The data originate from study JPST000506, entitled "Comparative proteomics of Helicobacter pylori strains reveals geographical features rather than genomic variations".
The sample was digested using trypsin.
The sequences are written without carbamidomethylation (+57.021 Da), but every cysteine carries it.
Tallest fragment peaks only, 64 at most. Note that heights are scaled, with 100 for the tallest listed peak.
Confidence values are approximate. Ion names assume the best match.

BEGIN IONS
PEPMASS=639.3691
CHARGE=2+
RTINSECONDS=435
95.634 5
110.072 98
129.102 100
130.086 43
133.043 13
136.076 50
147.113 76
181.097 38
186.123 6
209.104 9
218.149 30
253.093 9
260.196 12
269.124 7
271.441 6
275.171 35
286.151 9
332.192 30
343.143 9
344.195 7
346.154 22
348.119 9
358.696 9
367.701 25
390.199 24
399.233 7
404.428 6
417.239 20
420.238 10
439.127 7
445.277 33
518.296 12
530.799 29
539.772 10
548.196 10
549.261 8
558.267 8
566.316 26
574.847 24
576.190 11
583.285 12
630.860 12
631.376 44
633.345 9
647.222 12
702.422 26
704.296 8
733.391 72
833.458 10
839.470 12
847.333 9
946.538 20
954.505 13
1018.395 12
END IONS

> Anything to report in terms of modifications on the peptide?
No, none.

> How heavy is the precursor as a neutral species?
M = (m/z − 1.00728) × 2 = 1276.724 Da.

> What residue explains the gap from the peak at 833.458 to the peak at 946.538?
The two peaks differ by 113.080; this matches leucine or isoleucine (L/I), residue mass 113.084.

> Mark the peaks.
110.07 [imm H], 129.10 [y1-H2O], 130.09 [y1-NH3], 147.11 [y1], 218.15 [y2], 269.12 [b2-NH3], 286.15 [b2], 332.19 [y3], 358.70 [b6-H2O 2+], 367.70 [b6 2+], 399.23 [b3], 417.24 [b7 2+], 445.28 [y4], 530.80 [b9 2+], 566.32 [b10 2+], 574.85 [y10 2+], 630.86 [precursor-NH3 2+], 633.35 [b5], 833.46 [b7], 946.54 [b8]

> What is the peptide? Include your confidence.
ERIPHTVLNAK
Estimated confidence: 99%

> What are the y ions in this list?
y1, y2, y3, y4 and y10.